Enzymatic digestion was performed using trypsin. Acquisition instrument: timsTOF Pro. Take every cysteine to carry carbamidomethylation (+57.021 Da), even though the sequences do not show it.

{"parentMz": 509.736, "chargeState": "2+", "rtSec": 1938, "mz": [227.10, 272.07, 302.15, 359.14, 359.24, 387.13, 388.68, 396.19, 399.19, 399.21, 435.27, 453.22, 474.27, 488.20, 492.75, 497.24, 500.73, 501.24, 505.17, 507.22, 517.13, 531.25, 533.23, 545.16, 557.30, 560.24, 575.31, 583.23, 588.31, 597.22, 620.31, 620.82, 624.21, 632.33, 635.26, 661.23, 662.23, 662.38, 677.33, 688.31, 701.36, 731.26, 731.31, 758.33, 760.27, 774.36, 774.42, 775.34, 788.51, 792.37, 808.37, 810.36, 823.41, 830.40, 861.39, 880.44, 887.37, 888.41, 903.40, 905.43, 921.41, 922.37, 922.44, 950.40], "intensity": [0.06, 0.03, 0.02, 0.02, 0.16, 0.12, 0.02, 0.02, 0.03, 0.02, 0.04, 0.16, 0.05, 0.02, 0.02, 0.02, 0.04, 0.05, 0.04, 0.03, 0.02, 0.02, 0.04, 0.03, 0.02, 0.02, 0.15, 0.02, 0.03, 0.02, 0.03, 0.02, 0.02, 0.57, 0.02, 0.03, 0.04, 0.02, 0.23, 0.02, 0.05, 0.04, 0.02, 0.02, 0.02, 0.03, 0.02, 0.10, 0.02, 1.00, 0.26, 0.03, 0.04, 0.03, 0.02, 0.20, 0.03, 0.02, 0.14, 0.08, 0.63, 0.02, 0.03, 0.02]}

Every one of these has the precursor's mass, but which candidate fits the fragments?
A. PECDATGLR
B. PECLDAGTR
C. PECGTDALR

C

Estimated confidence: 0.99
Marked peaks: 227.10 (b(2)), 359.14 (a(3)), 359.24 (y(3)), 387.13 (b(3)), 474.27 (y(4)), 500.73 (prec-H2O++), 557.30 (y(5)-H2O), 575.31 (y(5)), 632.33 (y(6)), 731.26 (b(7)), 774.36 (y(7)-H2O), 775.34 (y(7)-NH3), 792.37 (y(7)), 903.40 (y(8)-H2O), 921.41 (y(8))